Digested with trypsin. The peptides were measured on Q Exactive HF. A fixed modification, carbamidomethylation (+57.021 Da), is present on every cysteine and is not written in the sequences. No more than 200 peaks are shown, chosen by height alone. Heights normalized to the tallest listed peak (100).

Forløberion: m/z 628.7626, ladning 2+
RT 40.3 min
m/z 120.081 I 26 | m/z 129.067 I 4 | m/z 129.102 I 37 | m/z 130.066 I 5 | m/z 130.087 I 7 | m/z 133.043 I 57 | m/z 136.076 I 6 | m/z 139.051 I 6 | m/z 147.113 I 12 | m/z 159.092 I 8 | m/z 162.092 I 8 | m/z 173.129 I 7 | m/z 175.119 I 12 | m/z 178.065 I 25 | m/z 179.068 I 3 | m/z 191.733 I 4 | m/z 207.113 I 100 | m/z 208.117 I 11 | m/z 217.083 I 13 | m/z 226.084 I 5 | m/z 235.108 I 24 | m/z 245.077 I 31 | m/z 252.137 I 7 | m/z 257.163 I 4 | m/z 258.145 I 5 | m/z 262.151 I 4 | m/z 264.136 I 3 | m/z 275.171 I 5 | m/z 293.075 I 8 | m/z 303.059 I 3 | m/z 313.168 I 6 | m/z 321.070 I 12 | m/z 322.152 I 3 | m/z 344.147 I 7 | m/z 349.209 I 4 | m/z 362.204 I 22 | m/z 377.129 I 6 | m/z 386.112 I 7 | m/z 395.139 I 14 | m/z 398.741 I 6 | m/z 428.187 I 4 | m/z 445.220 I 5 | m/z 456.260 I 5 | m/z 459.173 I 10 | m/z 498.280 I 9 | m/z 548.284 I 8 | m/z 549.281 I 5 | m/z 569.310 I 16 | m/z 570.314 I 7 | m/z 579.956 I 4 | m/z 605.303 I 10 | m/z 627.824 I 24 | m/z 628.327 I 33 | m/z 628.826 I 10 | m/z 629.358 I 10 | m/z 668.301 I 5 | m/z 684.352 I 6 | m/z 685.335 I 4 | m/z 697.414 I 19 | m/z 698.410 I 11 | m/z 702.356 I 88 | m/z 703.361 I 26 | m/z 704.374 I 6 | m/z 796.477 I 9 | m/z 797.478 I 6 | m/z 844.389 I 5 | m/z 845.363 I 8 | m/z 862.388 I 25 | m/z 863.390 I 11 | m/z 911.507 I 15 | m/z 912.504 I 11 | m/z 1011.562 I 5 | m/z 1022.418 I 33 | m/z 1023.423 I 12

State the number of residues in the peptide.
Number of residues: 10.

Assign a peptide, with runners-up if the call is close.
SFCCPGWSQK
P(correct): 99%

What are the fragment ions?
y1 = 147.113, y2 = 275.171, y3 = 362.204, y4 = 548.284, y5 = 605.303, y6 = 702.356, y7 = 862.388, y8 = 1022.418, b2 = 235.108, b3 = 395.139, y1-H2O = 129.102, y1-NH3 = 130.087, y2-H2O = 257.163, y2-NH3 = 258.145, y6-H2O = 684.352, y6-NH3 = 685.335, y7-NH3 = 845.363, b3-H2O = 377.129, a2 = 207.113, internal-CC-CO = 293.075, internal-CC = 321.070, imm F = 120.081, imm C(cam) = 133.043, imm W = 159.092, a2 isotope = 208.117, y6 isotope = 703.361, y7 isotope = 863.390, y8 isotope = 1023.423

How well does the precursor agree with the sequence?
From the calculated m/z, 628.7630, an error of -0.6 ppm follows.

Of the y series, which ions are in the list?
y1, y2, y3, y4, y5, y6, y7 and y8.